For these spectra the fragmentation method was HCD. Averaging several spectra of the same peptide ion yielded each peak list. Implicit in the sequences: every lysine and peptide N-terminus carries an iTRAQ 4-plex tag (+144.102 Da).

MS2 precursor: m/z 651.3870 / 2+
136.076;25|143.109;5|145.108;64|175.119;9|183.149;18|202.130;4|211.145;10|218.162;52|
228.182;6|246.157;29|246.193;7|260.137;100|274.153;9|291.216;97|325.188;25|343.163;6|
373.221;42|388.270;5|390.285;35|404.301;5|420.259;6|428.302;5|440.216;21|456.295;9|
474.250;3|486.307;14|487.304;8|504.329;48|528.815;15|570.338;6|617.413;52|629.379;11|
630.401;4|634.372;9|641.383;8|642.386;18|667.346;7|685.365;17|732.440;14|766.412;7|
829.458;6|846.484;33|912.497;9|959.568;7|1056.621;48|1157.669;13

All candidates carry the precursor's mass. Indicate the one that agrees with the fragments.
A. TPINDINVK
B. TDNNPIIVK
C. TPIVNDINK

Best fit: A

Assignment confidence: confident
Peak identities: tag ion (145.108); PI-CO internal (183.149); PI internal (211.145); a(1)+ (218.162); b(1)+ (246.157); y(1)+ (291.216); PIN internal (325.188); IND internal (343.163); y(2)+ (390.285); a(3)+ (428.302); PIND internal (440.216); b(3)+ (456.295); y(3)-NH3+ (487.304); y(3)+ (504.329); y(8)++ (528.815); b(4)+ (570.338); y(4)+ (617.413); precursor-H2O++ (642.386); PINDIN internal (667.346); b(5)+ (685.365); y(5)+ (732.440); y(6)-NH3+ (829.458); y(6)+ (846.484); b(7)+ (912.497); y(7)+ (959.568); y(8)+ (1056.621)